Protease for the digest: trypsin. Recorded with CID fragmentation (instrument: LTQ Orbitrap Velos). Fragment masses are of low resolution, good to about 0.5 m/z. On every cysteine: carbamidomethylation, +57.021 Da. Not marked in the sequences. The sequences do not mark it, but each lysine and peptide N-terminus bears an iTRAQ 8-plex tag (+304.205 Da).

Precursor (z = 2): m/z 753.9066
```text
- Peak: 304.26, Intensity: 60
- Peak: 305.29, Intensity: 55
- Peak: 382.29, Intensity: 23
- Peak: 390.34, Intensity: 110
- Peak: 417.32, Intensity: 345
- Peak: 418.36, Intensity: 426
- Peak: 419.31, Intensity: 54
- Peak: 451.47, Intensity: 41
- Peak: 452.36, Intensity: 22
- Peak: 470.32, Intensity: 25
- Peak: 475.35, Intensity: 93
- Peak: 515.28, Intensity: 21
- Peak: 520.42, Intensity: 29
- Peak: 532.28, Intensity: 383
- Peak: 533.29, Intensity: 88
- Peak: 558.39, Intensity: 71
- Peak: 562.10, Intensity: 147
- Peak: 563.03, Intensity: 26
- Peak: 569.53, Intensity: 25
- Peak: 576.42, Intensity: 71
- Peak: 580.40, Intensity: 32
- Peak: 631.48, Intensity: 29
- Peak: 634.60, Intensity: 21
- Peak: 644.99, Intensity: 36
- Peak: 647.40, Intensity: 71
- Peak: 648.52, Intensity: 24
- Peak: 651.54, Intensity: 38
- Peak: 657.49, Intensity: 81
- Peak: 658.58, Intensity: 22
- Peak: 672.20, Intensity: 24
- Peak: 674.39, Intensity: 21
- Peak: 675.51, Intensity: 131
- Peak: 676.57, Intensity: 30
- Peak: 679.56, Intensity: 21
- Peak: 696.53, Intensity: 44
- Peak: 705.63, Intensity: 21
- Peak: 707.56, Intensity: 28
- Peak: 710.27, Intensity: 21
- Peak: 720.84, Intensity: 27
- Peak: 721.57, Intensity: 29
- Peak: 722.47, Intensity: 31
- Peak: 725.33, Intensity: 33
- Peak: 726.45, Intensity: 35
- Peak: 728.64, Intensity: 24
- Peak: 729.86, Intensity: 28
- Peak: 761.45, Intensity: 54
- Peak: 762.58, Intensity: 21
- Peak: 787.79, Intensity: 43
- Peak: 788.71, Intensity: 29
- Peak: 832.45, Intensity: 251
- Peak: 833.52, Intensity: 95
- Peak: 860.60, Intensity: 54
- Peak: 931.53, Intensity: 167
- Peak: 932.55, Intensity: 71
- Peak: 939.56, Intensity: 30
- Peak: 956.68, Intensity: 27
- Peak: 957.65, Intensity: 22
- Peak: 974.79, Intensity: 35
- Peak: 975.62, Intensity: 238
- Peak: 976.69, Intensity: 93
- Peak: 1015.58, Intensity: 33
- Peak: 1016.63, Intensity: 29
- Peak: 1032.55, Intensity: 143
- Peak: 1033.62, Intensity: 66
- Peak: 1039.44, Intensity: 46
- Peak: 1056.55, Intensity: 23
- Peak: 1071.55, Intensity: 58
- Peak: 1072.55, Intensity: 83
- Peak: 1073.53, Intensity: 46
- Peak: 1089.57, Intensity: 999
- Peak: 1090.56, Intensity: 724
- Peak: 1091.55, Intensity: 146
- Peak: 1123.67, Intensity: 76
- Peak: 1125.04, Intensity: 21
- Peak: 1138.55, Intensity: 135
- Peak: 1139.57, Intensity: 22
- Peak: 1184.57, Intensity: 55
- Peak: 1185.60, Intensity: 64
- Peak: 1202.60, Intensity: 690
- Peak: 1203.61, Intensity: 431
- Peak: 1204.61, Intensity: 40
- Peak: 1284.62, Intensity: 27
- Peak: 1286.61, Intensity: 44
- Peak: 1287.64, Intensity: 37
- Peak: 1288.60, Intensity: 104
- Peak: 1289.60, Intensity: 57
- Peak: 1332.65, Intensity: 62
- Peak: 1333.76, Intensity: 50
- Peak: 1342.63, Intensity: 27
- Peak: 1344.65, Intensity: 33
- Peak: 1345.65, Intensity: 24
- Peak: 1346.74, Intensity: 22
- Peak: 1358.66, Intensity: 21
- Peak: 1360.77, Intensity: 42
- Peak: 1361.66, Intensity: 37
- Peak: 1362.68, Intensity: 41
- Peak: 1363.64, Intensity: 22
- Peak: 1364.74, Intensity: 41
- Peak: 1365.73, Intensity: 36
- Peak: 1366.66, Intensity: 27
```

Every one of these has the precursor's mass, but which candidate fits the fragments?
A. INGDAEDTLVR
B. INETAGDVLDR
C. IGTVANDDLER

Pick C, IGTVANDDLER. Matched b and y ions: 5 for A, 8 for B and 17 for C.

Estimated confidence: 99%
Interpreted peaks:
1089.57: y10
418.36: b1
532.28: y4
417.32: y3
832.45: y7
975.62: b7
931.53: y8
1032.55: y9
675.51: b4
390.34: a1
833.52: y7 isotope
976.69: b7 isotope
475.35: b2
533.29: y4 isotope
1072.55: y10-NH3 or b8-H2O
657.49: b4-H2O
932.55: y8 isotope
558.39: b3-H2O
576.42: b3
1033.62: y9 isotope
1185.60: b9-H2O
1332.65: b10
304.26: y2
1071.55: y10-H2O
419.31: b1 isotope
860.60: b6
761.45: y6
1333.76: b10 isotope
676.57: b4 isotope
658.58: b4-H2O isotope
762.58: y6 isotope
515.28: y4-NH3